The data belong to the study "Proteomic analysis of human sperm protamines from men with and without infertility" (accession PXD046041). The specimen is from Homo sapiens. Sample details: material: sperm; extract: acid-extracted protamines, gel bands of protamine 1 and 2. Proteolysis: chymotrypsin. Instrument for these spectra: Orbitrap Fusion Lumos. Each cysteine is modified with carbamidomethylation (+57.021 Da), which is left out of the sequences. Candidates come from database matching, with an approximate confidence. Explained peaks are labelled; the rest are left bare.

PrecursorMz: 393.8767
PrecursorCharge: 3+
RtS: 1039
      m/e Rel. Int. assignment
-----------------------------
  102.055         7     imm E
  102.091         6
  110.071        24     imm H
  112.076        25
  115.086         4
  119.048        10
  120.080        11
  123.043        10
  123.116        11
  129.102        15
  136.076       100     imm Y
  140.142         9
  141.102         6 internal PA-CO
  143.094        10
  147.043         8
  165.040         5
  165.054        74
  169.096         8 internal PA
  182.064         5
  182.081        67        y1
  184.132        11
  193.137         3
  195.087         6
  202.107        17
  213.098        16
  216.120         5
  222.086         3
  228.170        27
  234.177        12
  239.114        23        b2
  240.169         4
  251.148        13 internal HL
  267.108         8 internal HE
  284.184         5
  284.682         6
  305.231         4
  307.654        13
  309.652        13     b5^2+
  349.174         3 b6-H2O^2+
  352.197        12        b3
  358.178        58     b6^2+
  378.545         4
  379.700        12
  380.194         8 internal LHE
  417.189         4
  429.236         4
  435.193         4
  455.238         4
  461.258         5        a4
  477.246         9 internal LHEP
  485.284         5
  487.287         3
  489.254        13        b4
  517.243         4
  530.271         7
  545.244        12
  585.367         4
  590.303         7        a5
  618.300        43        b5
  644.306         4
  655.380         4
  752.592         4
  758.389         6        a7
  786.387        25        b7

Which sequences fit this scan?
THLHEPAVLY
Assignment confidence: 0.99
Not ruled out: none in contention

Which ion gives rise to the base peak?
Ion imm Y is the peak at m/z 136.076: the immonium ion of tyrosine.

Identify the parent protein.
Myosin-2 (MYH2, Q9UKX2), residues 95 to 104 (not unique: other genes encoding it, 3).

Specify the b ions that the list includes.
b2, b3, b4, b5, b6 and b7.

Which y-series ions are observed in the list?
y1.